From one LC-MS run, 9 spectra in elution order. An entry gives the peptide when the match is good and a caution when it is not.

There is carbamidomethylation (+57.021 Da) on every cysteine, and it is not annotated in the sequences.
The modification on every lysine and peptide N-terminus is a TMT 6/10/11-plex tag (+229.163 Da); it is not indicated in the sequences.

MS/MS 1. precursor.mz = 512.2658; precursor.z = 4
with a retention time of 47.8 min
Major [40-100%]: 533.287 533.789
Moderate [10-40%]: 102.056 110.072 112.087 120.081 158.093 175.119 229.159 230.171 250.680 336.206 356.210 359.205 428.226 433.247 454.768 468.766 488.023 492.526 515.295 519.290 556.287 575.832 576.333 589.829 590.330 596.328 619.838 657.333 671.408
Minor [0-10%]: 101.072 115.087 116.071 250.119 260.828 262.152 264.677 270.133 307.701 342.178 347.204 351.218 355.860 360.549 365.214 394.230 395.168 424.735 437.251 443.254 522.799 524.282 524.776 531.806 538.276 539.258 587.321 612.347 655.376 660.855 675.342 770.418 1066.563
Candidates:
  ARVDHGAEIITQS(+79.97)PSR, 98%
Modified residues: phosphorylation on S13; Chemical formula: C80[13C]4H142N26[15N]O30P; Calculated mass: 2045.0258 Da; Bond coverage: 9 of 15; Protein's organism: Mus musculus; Order not fixed by the main ion series: A1-R2, V3-D4, H5-G6, I10-S13
Assignments:
101.072	immonium Q
102.056	immonium E
110.072	immonium H
112.087	immonium R-17
158.093	y1-17
175.119	y1
229.159	b2^2+
230.171	whole tag
262.152	y2
336.206	b4^2+
342.178	y3-17
355.860	b8^3+
359.205	y3
395.168	int HGAE
424.735	b6-17^2+
428.226	y4-98
433.247	b6^2+
468.766	b7^2+
524.282	b8-18^2+
524.776	b8-17^2+
533.287	b8^2+
533.789	b8^2+ 13C
556.287	y5-98
589.829	b9^2+
590.330	b9^2+ 13C
657.333	y6-98
671.408	b4
770.418	y7-98

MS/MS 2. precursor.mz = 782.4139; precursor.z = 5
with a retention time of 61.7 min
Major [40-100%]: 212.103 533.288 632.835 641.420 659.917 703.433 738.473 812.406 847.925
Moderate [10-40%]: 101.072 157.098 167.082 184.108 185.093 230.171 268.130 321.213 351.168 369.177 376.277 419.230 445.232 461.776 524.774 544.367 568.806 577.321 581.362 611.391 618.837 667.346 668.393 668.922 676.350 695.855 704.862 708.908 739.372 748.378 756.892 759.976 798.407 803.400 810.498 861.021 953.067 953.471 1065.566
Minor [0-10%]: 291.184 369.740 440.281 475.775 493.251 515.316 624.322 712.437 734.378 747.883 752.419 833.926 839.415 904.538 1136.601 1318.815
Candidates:
  REHANIDAQSGSQAPNPSTTISPGKS(+79.97)PPPAK, 98%
Modified residues: phosphorylation on S26; Chemical formula: C156[13C]12H275N45[15N]3O56P; Calculated mass: 3907.0198 Da; Bond coverage: 18 of 30; Protein's organism: Mus musculus; Order not fixed by the main ion series: R1-E2, H3-N5, P15-N16, P17-I21, P23-S26, P29-A30
Assignments:
101.072	immonium Q
157.098	int PS-28
167.082	int PS-18
184.108	int PN-28
185.093	int PS
212.103	int PN
230.171	whole tag
321.213	y4^2+
369.740	y5^2+
376.277	y1
419.230	b5^2+
475.775	b6^2+
515.316	b2
524.774	b7-17^2+
533.288	b7^2+
544.367	y3
568.806	b8^2+
611.391	y8-98^2+
624.322	b9-17^2+
632.835	b9^2+
641.420	y4
659.917	y9-98^2+
667.346	b10-18^2+
676.350	b10^2+
695.855	b11-18^2+
703.433	y10-98^2+
704.862	b11^2+
708.908	y9^2+
738.473	y5
739.372	b12-18^2+
748.378	b12^2+
752.419	y10^2+
759.976	y11-98^2+
803.400	b13-18^2+
810.498	y12-98^2+
812.406	b13^2+
839.415	b14-17^2+
847.925	b14^2+
861.021	y13-98^2+
904.538	y14-98^2+
953.067	y15-98^2+
953.471	b16^2+
1065.566	b7
1136.601	b8

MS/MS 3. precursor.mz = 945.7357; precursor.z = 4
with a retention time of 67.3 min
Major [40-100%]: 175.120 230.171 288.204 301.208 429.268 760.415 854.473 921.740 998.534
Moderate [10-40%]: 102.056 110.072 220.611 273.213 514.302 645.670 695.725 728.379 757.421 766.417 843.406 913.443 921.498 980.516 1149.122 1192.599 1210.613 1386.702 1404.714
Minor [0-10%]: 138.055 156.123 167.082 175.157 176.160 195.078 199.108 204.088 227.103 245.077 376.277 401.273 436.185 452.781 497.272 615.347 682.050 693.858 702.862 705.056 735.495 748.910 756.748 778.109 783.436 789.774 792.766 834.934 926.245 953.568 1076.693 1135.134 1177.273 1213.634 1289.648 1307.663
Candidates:
  AQPSDNAPEKGNKSPS(+79.97)PPPDGSPAATPEIR, 70%
  AQPSDNAPEKGNKS(+79.97)PSPPPDGSPAATPEIR, 30%
Protein's organism: Mus musculus
Assignments (top candidate):
102.056	immonium E
175.120	y1
199.108	int TP
227.103	int PE
230.171	whole tag
273.213	a1
288.204	y2
301.208	b1
401.273	a2
429.268	b2
497.272	y4-17
514.302	y4
615.347	y5
693.858	y14-18^2+
702.862	y14^2+
728.379	b5
748.910	b10^2+
757.421	y7
854.473	y8
980.516	y10-18
998.534	y10
1192.599	y12-18
1210.613	y12
1289.648	y13-18
1307.663	y13
1386.702	y14-18
1404.714	y14

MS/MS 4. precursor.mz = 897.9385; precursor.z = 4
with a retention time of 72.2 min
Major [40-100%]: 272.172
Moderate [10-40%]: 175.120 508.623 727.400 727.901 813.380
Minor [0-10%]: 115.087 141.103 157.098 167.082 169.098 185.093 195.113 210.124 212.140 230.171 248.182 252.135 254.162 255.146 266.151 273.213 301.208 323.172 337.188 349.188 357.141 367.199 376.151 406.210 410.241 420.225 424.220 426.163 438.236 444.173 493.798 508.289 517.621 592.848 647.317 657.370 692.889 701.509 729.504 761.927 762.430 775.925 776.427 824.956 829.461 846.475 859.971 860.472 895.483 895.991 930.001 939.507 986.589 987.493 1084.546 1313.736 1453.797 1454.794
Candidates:
  AAKPCPTEAS(+79.97)PPAASPSGDSSPPATAPYDPR, 99%
Modified residues: phosphorylation on S10; Chemical formula: C146[13C]8H241N38[15N]2O54PS; Calculated mass: 3587.7009 Da; Bond coverage: 11 of 30; Protein's organism: Mus musculus; Order not fixed by the main ion series: A2-K3, P4-C5, P6-T7, S10-S21, P23-A26, P27-D29
Assignments:
141.103	int PA-28
157.098	int SP-28
167.082	int SP-18
169.098	int PA
175.120	y1
185.093	int SP
195.113	int PP
230.171	whole tag
254.162	y2-18
255.146	y2-17
266.151	int PPA
272.172	y2
273.213	a1
301.208	b1
337.188	int PPAA
357.141	int PSGD
367.199	int PPAT
376.151	int PYD
424.220	int PPAAS
438.236	int PPATA
444.173	int PSGDS
493.798	b5^2+
592.848	b7^2+
647.317	y5
657.370	b8^2+
692.889	b9^2+
701.509	a3
727.400	b10-98^2+
727.901	b10-98^2+ 13C
729.504	b3
775.925	b11-98^2+
776.427	b11-98^2+ 13C
859.971	b13-98^2+
860.472	b13-98^2+ 13C
895.483	b14-98^2+
895.991	b14-98^2+ 13C
986.589	b5
987.493	y9
1084.546	y10
1313.736	b8
1453.797	b10-98
1454.794	b10-98 13C

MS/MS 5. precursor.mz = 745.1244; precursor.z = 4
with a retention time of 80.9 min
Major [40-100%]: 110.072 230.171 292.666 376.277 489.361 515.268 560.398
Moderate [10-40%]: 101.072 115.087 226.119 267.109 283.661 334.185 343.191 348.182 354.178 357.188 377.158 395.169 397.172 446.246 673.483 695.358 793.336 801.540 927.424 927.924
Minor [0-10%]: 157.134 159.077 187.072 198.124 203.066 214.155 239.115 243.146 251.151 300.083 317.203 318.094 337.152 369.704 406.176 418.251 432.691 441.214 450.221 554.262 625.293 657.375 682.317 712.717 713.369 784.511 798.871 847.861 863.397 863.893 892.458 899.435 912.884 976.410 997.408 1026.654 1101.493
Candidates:
  SES(+79.97)PTADSDASSLHEQPQQIAIK, 99%
Modified residues: phosphorylation on S3; Chemical formula: C117[13C]8H204N31[15N]2O48P; Calculated mass: 2976.4483 Da; Bond coverage: 10 of 22; Protein's organism: Mus musculus; Order not fixed by the main ion series: S3-D7, S8-H14, E15-Q16, P17-Q18
Assignments:
101.072	immonium Q
110.072	immonium H
159.077	int AS
187.072	int AD
198.124	int QP-28
203.066	int DS
226.119	int QP
230.171	whole tag
239.115	int HE-28
251.151	int LH
267.109	int HE
300.083	int DSD-18
317.203	b1
318.094	int DSD
354.178	int QPQ
376.277	y1
377.158	int HEQ-18
395.169	int HEQ
418.251	a2
446.246	b2
489.361	y2
515.268	b3-98
560.398	y3
673.483	y4
713.369	b5-98
784.511	y5-17
793.336	b5-18
798.871	b14-98^2+
801.540	y5
847.861	b14^2+
863.397	b15-98^2+
863.893	b15-98^2+ 13C
899.435	b7-98
927.424	b16-98^2+
927.924	b16-98^2+ 13C
976.410	b16^2+
997.408	b7
1026.654	y7
1101.493	b9-98

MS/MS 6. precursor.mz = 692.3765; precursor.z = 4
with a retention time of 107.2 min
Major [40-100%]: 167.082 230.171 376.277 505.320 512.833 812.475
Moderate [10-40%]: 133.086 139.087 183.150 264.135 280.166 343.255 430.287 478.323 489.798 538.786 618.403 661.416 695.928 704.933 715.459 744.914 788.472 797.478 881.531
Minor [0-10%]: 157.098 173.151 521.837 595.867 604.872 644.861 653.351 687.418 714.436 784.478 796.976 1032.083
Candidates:
  LSPAKS(+79.97)PSLSPSPPS(+79.97)PIEK, 90%
  LSPAKSPS(+79.97)LSPSPPS(+79.97)PIEK, 5%
Modified residues: phosphorylation on S6 and phosphorylation on S15; Chemical formula: C110[13C]12H205N24[15N]3O40P2; Calculated mass: 2765.4626 Da; Bond coverage: 8 of 18; Protein's organism: Mus musculus; Order not fixed by the main ion series: P3-K5, S6-S12, P13-S15
Assignments (top candidate):
230.171	whole tag
343.255	b1
376.277	y1
430.287	b2
478.323	b5^2+
489.798	y7-98^2+
505.320	y2
512.833	b6-98^2+
538.786	y7^2+
604.872	b8-98^2+
618.403	y3
644.861	b8-18^2+
661.416	b9-98^2+
704.933	b10-98^2+
715.459	y4
744.914	b10-18^2+
784.478	y5-98
796.976	b12-98^2+
881.531	y6-98

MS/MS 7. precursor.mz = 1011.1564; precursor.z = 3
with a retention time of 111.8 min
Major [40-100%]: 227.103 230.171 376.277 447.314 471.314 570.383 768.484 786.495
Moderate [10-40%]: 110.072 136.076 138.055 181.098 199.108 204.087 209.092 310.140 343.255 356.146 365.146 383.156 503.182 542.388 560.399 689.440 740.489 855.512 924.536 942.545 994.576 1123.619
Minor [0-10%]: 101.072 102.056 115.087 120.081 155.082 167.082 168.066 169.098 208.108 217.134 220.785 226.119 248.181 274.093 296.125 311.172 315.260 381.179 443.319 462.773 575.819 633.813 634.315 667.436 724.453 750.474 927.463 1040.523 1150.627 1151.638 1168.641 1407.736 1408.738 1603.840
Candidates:
  LQVPTPEEM(+15.99)SNLT(+79.97)PESS(+79.97)PELAK, 80%
  LQVPTPEEM(+15.99)S(+79.97)NLTPESS(+79.97)PELAK, 15%
Protein's organism: Mus musculus
Assignments (top candidate):
101.072	immonium Q
102.056	immonium E
181.098	int PT-18
199.108	int PT
209.092	int PE-18
227.103	int PE
230.171	whole tag
315.260	a1
343.255	b1
356.146	int PEE
376.277	y1
443.319	a2
447.314	y2
471.314	b2
503.182	int PEEM(+15.99)
542.388	a3
560.399	y3
570.383	b3
633.813	y9^2+
634.315	y9^2+ 13C
667.436	b4
689.440	y4
740.489	a5
750.474	b5-18
768.484	b5
786.495	y5
855.512	y6-98
942.545	y7-98
994.576	b7
1040.523	y7
1123.619	b8
1168.641	y9-98
1407.736	b11-64
1408.738	b11-64 13C

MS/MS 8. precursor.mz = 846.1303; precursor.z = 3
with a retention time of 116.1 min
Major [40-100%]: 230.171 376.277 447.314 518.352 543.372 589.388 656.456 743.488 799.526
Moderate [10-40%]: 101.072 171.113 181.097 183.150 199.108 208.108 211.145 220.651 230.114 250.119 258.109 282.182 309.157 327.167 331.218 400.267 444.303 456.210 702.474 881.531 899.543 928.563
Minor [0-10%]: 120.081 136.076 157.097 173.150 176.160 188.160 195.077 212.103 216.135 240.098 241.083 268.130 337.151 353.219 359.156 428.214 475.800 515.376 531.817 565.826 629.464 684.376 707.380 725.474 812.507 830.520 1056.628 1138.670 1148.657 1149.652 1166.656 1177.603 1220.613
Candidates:
  TLVLSSS(+79.97)PTSPTQEPLAAAK, 90%
Modified residues: phosphorylation on S7; Chemical formula: C103[13C]8H189N24[15N]2O38P; Calculated mass: 2535.3603 Da; Bond coverage: 14 of 19; Protein's organism: Mus musculus; Order not fixed by the main ion series: S7-T12
Assignments:
101.072	immonium Q
171.113	int PT-28
181.097	int PT-18
183.150	int PL-28
199.108	int PT
211.145	int PL
212.103	int TQ-18
230.114	int TQ
230.171	whole tag
240.098	int QE-18
258.109	int QE
282.182	int PLA
309.157	int PTQ-18
327.167	int PTQ
331.218	b1
353.219	int PLAA
359.156	int TQE
376.277	y1
400.267	y6^2+
444.303	b2
447.314	y2
456.210	int PTQE
515.376	a3
518.352	y3
543.372	b3
589.388	y4
656.456	b4
702.474	y5
725.474	b5-18
743.488	b5
799.526	y6
812.507	b6-18
830.520	b6
899.543	b7-98
928.563	y7
1056.628	y8
1177.603	b9-18

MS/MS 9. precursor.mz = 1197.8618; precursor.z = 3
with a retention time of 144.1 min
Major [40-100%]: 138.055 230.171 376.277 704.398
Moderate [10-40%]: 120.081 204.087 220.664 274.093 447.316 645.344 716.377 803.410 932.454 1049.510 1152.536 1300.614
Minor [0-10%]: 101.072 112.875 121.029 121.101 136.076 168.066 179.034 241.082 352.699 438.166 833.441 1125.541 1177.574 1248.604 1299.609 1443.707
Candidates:
  EGTQASEGYFSQS(+79.97)QEEEFAQSEEPCAK, 55%
  EGTQASEGYFS(+79.97)QSQEEEFAQSEEPCAK, 45%
Protein's organism: Mus musculus
Assignments (top candidate):
101.072	immonium Q
120.081	immonium F
136.076	immonium Y
230.171	whole tag
352.699	y4^2+
376.277	y1
447.316	y2
645.344	b4
704.398	y4
716.377	b5
803.410	b6
833.441	y5
932.454	b7
1049.510	y7
1152.536	b9
1177.574	y8
1248.604	y9
1299.609	b10
1300.614	b10 13C

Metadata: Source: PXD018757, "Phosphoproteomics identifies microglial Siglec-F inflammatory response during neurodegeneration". This sample is of Mus musculus origin. Sample conditions: method: TMT labelled, phosphopeptide enrichment, LC-MS/MS. The peptides come from proteins digested with trypsin. The data were collected using HCD fragmentation.